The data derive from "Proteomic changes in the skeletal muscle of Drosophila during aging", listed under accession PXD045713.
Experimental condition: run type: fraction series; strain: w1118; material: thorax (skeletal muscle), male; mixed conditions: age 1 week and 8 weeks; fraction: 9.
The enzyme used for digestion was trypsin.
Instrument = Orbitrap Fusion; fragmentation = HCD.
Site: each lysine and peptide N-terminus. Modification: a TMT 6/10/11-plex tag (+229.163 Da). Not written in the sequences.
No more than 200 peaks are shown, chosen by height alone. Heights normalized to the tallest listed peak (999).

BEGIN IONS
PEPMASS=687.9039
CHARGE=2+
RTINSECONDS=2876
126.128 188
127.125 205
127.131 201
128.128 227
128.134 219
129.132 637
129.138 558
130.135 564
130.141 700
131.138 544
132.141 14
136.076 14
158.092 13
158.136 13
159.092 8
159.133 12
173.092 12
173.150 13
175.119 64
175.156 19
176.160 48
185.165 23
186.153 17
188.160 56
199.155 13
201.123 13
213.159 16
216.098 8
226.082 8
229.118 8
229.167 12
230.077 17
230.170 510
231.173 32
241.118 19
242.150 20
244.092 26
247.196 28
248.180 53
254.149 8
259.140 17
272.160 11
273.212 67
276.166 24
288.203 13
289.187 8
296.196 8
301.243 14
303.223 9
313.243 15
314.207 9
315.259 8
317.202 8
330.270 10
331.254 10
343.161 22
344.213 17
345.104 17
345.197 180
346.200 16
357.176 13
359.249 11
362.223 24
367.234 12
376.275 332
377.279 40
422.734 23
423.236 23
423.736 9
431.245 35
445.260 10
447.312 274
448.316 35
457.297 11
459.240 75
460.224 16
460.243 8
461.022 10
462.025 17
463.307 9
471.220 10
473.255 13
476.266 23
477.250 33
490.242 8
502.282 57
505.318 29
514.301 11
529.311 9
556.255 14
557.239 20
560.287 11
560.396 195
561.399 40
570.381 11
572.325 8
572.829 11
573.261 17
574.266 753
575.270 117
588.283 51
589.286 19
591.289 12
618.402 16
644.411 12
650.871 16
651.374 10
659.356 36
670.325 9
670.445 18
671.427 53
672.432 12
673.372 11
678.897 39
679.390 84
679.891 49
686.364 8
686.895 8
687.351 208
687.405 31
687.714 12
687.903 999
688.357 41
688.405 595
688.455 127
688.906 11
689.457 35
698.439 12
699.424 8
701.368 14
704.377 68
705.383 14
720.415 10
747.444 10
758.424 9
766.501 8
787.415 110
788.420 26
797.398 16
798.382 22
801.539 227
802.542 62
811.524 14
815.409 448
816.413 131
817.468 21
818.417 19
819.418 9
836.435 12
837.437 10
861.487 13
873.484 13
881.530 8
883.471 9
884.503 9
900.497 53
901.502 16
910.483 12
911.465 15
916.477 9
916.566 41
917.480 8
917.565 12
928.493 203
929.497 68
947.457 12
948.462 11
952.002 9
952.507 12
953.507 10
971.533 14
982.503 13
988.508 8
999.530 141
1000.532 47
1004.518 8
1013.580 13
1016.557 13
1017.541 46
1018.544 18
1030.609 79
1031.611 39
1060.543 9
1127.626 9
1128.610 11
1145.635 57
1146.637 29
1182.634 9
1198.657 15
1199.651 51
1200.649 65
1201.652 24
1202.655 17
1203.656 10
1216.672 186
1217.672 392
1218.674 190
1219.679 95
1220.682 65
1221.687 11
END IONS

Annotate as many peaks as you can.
{"376.275": "y1+", "447.312": "y2+", "560.396": "y3+", "801.539": "y5+", "916.566": "y6+", "1030.609": "y7+", "345.197": "b1+", "459.240": "b2+", "574.266": "b3+", "815.409": "b5+", "928.493": "b6+", "999.530": "b7+", "359.249": "y1-NH3+", "670.445": "y4-H2O+", "671.427": "y4-NH3+", "1013.580": "y7-NH3+", "556.255": "b3-H2O+", "557.239": "b3-NH3+", "670.325": "b4-NH3+", "797.398": "b5-H2O+", "798.382": "b5-NH3+", "910.483": "b6-H2O+", "911.465": "b6-NH3+", "982.503": "b7-NH3+", "317.202": "a1+", "431.245": "a2+", "787.415": "a5+", "900.497": "a6+", "971.533": "a7+", "678.897": "precursor-H2O++", "679.390": "precursor-NH3++", "687.903": "precursor++", "201.123": "int. DL-CO", "229.118": "int. DL", "230.077": "int. ND", "242.150": "int. LQ", "343.161": "int. NDL", "357.176": "int. DLQ", "471.220": "int. NDLQ", "230.170": "cleaved tag", "126.128": "reporter", "127.125": "reporter", "127.131": "reporter", "128.128": "reporter", "128.134": "reporter", "129.132": "reporter", "129.138": "reporter", "130.135": "reporter", "130.141": "reporter", "131.138": "reporter", "132.141": "reporter 13C", "231.173": "cleaved tag 13C", "346.200": "b1+ 13C", "377.279": "y1+ 13C", "448.316": "y2+ 13C", "460.243": "b2+ 13C", "561.399": "y3+ 13C", "575.270": "b3+ 13C", "672.432": "y4-NH3+ 13C", "679.891": "precursor-NH3++ 13C", "688.405": "precursor++ 13C", "688.906": "precursor++ 13C2", "788.420": "a5+ 13C", "802.542": "y5+ 13C", "816.413": "b5+ 13C", "901.502": "a6+ 13C", "917.565": "y6+ 13C", "929.497": "b6+ 13C", "1000.532": "b7+ 13C", "1031.611": "y7+ 13C"}

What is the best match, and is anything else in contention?
DNDLQLAK
Conf.: 99%

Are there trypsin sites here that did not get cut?
No site was missed.

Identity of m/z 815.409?
Identity of m/z 815.409: b5+ - the first 5 residues (DNDLQ), charge 1+.

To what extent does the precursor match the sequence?
By calculation the m/z is 687.9033, which means an error of +0.9 ppm.

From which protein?
Carboxylic ester hydrolase (GH05741, Q9Y141), residues 239 to 246; number of other genes with the same peptide: 1.